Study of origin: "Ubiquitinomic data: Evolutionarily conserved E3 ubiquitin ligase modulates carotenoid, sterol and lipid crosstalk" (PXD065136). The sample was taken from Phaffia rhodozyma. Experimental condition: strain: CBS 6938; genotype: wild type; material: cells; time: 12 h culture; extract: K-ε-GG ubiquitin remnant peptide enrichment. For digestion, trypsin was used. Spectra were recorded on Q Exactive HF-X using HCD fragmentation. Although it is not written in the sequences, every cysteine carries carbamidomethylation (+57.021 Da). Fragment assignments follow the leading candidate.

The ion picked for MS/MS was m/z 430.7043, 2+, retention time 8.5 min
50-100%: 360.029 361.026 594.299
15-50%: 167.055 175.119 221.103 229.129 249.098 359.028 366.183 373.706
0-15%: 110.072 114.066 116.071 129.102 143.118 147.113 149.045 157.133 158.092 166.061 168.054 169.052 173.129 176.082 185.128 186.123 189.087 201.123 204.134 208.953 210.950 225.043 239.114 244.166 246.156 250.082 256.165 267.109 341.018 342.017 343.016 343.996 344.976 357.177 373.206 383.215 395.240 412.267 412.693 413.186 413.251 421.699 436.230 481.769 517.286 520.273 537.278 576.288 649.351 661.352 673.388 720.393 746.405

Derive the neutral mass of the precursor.
Neutral mass = 2 × (m/z − 1.00728) = 859.394 Da.

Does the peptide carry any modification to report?
None.

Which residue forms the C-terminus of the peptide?
Arginine [R].

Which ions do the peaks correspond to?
{"175.119": "y1 +R", "436.230": "y3 +NF", "537.278": "y4 +T", "594.299": "y5 +G", "366.183": "y6++ +H", "267.109": "b2 +EH", "158.092": "y1-NH3", "576.288": "y5-H2O", "357.177": "y6-H2O++", "249.098": "b2-H2O", "239.114": "a2", "421.699": "precursor-H2O++", "110.072": "imm(H)"}

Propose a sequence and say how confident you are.
  EHGTNFR, probability 0.99

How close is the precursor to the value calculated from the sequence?
The computed m/z is 430.7041; the error is therefore +0.4 ppm.